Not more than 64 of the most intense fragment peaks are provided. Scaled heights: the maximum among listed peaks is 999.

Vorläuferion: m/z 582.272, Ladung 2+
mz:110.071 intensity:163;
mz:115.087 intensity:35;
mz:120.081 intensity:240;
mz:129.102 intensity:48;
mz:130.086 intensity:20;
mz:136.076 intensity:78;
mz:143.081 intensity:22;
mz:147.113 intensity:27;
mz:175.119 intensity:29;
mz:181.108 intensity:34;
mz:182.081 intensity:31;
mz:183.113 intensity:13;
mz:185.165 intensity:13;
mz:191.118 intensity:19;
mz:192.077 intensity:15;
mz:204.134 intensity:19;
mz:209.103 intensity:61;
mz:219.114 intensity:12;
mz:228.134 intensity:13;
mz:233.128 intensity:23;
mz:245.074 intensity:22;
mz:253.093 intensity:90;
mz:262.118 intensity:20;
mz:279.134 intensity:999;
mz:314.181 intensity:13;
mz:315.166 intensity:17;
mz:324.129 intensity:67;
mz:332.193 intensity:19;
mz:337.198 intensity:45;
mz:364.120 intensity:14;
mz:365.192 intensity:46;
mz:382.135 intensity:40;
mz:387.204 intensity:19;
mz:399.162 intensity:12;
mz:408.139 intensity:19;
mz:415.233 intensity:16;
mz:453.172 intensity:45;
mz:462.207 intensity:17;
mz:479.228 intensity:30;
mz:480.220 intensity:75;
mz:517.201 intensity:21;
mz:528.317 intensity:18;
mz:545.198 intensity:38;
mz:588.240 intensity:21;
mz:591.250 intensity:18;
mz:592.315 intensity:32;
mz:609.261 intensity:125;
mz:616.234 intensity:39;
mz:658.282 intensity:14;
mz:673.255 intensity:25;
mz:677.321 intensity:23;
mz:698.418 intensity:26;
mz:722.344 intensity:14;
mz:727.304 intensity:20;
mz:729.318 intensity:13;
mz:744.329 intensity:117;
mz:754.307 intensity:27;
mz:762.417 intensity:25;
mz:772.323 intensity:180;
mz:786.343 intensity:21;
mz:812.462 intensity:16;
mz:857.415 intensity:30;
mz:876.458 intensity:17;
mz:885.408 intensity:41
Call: GVAHDEYIPY
How sure: 0.99
Modified residues: none
Molecular formula: C54H74N12O17
Calculated monoisotopic mass: 1162.5295 Da
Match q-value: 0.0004
Order not fixed by the main ion series: G1-A3
Explained peaks: 182.08 y1, 279.13 y2, 228.13 b3, 365.19 b4, 480.22 b5, 609.26 b6, 772.32 b7, 885.41 b8, 462.21 b5-H2O, 591.25 b6-H2O, 754.31 b7-H2O, 129.10 a2, 337.20 a4, 744.33 a7, 857.42 a8, 181.11 int AH-CO, 209.10 int AH, 245.07 int DE, 253.09 int HD, 324.13 int AHD, 382.14 int HDE, 408.14 int DEY, 453.17 int AHDE, 545.20 int HDEY, 110.07 immonium H, 136.08 immonium Y

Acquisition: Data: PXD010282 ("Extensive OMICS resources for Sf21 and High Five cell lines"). Species listed for the study: Spodoptera frugiperda and Trichoplusia ni. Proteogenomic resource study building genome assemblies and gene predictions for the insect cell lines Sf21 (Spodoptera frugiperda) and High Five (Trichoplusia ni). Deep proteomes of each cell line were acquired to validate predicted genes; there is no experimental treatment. Recorded for this sample: strain: Sf21; material: cells; extract: tryptic peptides, high pH reversed-phase prefractionated; method: MaxQuant Andromeda peak list, HCD FTMS. For digestion, trypsin was used. Where isotope peaks gave a fragment's charge, it was converted to its singly charged m/z.